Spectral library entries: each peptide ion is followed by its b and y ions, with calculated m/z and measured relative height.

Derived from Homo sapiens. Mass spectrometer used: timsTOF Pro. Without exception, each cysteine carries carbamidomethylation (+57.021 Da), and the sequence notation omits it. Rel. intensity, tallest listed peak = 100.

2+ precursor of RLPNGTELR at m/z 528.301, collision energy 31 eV
1) 288.203  100 [y2]
2) 786.410  64 [y7]
3) 768.400  56 [b7]
4) 639.357  38 [b6]
5) 881.484  25 [b8]
6) 538.310  24 [b5]
7) 575.315  21 [y5]
8) 270.192  18 [b2]
9) 899.495  18 [y8]
10) 518.293  17 [y4]
11) 689.358  15 [y6]
12) 481.288  14 [b4]
13) 417.246  11 [y3]

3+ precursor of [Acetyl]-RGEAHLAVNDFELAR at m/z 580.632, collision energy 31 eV
1) 593.279  100 [b5]
2) 864.421  74 [y7]
3) 635.351  58 [y5]
4) 389.204  54 [b7(2+)]
5) 385.183  53 [b3]
6) 297.143  49 [b5(2+)]
7) 456.220  49 [b4]
8) 353.685  45 [b6(2+)]
9) 246.156  43 [y2]
10) 438.738  42 [b8(2+)]
11) 1034.526  39 [y9]
12) 495.759  36 [b9(2+)]
13) 777.400  36 [b7]
14) 432.714  35 [y7(2+)]
15) 256.140  31 [b2]
16) 359.240  30 [y3]
17) 963.489  27 [y8]
18) 691.328  26 [b12(2+)]
19) 553.273  25 [b10(2+)]
20) 678.357  25 [y12(2+)]
21) 488.283  24 [y4]
22) 706.363  17 [b6]
23) 771.389  16 [y14(2+)]
24) 750.378  11 [y6]
25) 876.469  5 [b8]

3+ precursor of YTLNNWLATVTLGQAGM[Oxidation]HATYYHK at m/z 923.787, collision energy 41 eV
1) 284.172  100 [y2]
2) 690.312  81 [y12(2+)]
3) 597.772  78 [y10(2+)]
4) 797.378  61 [y14(2+)]
5) 897.436  60 [y16(2+)]
6) 1082.536  60 [y19(2+)]
7) 1303.645  53 [y23(2+)]
8) 932.954  46 [y17(2+)]
9) 1194.536  41 [y10]
10) 1312.124  38 [b23(2+)]
11) 1196.579  36 [y21(2+)]
12) 447.235  34 [y3]
13) 989.496  34 [y18(2+)]
14) 610.298  28 [y4]
15) 1176.605  26 [b10]
16) 606.288  22 [b5]
17) 492.245  9 [b4]

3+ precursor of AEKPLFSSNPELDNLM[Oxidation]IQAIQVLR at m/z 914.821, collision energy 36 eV
1) 699.451  100 [y6]
2) 827.510  88 [y7]
3) 515.330  63 [y4]
4) 628.414  54 [y5]
5) 940.594  53 [y8]
6) 288.203  52 [y2]
7) 686.387  50 [b6]
8) 1284.672  44 [b23(2+)]
9) 828.417  43 [b15(2+)]
10) 470.801  43 [y8(2+)]
11) 901.935  43 [b16(2+)]
12) 430.729  42 [b8(2+)]
13) 942.006  40 [y16(2+)]
14) 657.882  37 [y11(2+)]
15) 387.271  35 [y3]
16) 600.860  35 [y10(2+)]
17) 771.875  35 [b14(2+)]
18) 1087.629  34 [y9]
19) 544.318  33 [y9(2+)]
20) 329.182  32 [b3]
21) 714.854  31 [b13(2+)]
22) 414.259  30 [y7(2+)]
23) 1228.130  27 [b22(2+)]
24) 958.477  26 [b17(2+)]
25) 974.494  26 [b9]
26) 1429.783  26 [y12]
27) 1207.641  26 [y21(2+)]
28) 536.277  23 [b10(2+)]
29) 884.985  23 [y15(2+)]
30) 1022.506  21 [b18(2+)]
31) 600.798  21 [b11(2+)]
32) 539.319  20 [b5]
33) 1542.743  20 [b14]
34) 860.451  19 [b8]
35) 773.419  18 [b7]
36) 1428.701  18 [b13]
37) 1058.025  15 [b19(2+)]
38) 836.459  14 [y14(2+)]
39) 1114.567  11 [b20(2+)]
40) 1313.674  5 [b12]

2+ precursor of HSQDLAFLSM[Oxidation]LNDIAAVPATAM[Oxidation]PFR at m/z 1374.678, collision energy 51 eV
1) 1375.704  100 [y13]
2) 906.450  73 [y8]
3) 353.157  46 [b3]
4) 652.305  45 [b6]
5) 799.373  43 [b7]
6) 1005.519  43 [y9]
7) 1488.679  36 [b13]
8) 468.184  27 [b4]
9) 912.457  25 [b8]
10) 581.268  21 [b5]
11) 1489.747  19 [y14]
12) 1147.593  17 [y11]
13) 419.240  17 [y3]
14) 1259.609  9 [b11]
15) 1076.556  8 [y10]

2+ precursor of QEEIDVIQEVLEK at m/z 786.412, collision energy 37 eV
1) 1185.672  100 [y10]
2) 488.308  95 [y4]
3) 387.151  87 [b3]
4) 745.409  87 [y6]
5) 714.330  76 [b6]
6) 389.239  65 [y3]
7) 1314.715  62 [y11]
8) 617.350  58 [y5]
9) 500.235  46 [b4]
10) 858.493  46 [y7]
11) 615.262  39 [b5]
12) 957.562  32 [y8]
13) 258.108  19 [b2]
14) 1072.589  14 [y9]

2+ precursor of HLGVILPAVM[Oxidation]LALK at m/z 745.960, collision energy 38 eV
1) 407.240  100 [b4]
2) 251.150  83 [b2]
3) 900.567  65 [b9]
4) 520.324  63 [b5]
5) 633.408  62 [b6]
6) 308.172  49 [b3]
7) 690.422  44 [y6]
8) 1160.686  43 [b11]
9) 591.353  41 [y5]
10) 260.197  40 [y2]
11) 444.318  27 [y4]
12) 1084.680  23 [y10]
13) 971.596  17 [y9]
14) 858.512  10 [y8]
15) 801.498  9 [b8]
16) 1240.770  9 [y12]